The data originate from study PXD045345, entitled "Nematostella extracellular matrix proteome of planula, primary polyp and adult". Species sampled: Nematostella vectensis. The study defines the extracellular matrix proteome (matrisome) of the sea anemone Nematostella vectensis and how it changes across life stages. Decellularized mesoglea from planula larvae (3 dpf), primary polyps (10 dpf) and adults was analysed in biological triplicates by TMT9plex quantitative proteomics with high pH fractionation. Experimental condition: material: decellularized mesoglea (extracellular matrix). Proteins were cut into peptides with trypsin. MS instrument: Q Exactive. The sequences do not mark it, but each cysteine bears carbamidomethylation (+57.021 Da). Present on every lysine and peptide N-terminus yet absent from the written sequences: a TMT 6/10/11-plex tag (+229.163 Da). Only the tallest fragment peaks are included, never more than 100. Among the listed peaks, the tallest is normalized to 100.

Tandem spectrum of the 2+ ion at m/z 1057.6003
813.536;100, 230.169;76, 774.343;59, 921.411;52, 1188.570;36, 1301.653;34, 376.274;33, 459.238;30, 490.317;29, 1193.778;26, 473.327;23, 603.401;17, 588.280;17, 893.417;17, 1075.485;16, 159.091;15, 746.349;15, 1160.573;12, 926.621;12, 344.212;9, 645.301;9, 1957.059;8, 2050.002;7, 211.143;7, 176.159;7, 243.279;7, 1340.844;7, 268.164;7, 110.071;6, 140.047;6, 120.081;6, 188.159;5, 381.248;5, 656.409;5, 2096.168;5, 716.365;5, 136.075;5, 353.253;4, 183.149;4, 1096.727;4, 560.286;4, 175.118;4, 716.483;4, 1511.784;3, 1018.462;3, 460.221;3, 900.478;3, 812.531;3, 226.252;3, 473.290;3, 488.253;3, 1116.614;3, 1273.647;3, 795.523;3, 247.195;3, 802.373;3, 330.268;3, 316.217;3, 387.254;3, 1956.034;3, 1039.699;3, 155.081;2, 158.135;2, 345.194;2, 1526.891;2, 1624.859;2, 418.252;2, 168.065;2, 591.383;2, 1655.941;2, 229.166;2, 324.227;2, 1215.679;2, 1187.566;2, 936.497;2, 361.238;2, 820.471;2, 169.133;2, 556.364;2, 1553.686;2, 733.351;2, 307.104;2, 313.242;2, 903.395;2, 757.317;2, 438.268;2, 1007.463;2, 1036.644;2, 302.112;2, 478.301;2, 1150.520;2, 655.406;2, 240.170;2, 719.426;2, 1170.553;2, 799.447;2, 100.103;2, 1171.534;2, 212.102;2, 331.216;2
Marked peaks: 120.081 -> F immonium, 155.081 -> internal PG, 183.149 -> internal IP-28, 211.143 -> internal IP, 230.169 -> tag ion, 268.164 -> internal PGL, 316.217 -> a1, 324.227 -> internal LIP, 344.212 -> b1, 376.274 -> y1, 381.248 -> internal PGLI, 438.268 -> internal PLIN, 459.238 -> b2, 473.290 -> y2-17, 478.301 -> internal PGLIP, 490.317 -> y2, 560.286 -> a3, 588.280 -> b3, 591.383 -> internal PGLIPL, 603.401 -> y3, 645.301 -> b4, 716.483 -> y4, 746.349 -> a5, 757.317 -> b5-17, 774.343 -> b5, 813.536 -> y5, 893.417 -> a6, 903.395 -> b6-18, 921.411 -> b6, 926.621 -> y6, 1018.462 -> b7, 1039.699 -> y7, 1075.485 -> b8, 1096.727 -> y8, 1160.573 -> a9, 1170.553 -> b9-18, 1171.534 -> b9-17, 1188.570 -> b9, 1193.778 -> y9, 1301.653 -> b10, 1340.844 -> y10, 1511.784 -> b12, 1624.859 -> b13, 1655.941 -> y13
Top candidate: NDEGEFPGLIPLINK
ID confidence: 99%
Mods: only the fixed ones | Matched intensity: 77% | Backbone bonds with an ion: 14 of 14 | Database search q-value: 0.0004 | Source protein: Glutamate--cysteine ligase (NEMVEDRAFT_v1g180776, A7RQE0) | Residues: 533-547 | Protein's organism: Nematostella vectensis